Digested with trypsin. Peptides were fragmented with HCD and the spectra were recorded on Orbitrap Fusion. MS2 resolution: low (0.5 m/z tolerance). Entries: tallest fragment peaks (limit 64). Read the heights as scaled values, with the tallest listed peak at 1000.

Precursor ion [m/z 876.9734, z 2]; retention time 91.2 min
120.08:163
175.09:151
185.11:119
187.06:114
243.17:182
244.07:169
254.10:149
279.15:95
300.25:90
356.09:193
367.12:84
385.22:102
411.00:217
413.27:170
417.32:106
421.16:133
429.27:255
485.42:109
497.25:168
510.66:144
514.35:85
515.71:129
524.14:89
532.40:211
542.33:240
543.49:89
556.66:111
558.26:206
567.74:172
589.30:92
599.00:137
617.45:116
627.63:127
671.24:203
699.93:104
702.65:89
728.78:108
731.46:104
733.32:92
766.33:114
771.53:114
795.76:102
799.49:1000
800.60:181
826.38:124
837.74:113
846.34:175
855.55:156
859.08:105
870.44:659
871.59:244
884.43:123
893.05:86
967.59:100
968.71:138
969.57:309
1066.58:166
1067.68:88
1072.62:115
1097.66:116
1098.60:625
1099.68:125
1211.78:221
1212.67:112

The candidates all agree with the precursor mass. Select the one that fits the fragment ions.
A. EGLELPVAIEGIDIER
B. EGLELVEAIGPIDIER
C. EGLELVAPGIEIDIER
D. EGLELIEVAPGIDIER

EGLELIEVAPGIDIER, choice D.

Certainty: very high
Peak assignments:
- 175.09: y1
- 187.06: b2
- 300.25: b3
- 417.32: y3
- 429.27: b4
- 485.42: y9++
- 514.35: a5 or y4-H2O
- 532.40: y4
- 542.33: b5
- 543.49: b5 iso1
- 799.49: y7
- 800.60: y7 iso1
- 855.55: a8
- 870.44: y8
- 871.59: y8 iso1
- 969.57: y9
- 1098.60: y10
- 1099.68: y10 iso1
- 1211.78: y11
- 1212.67: y11 iso1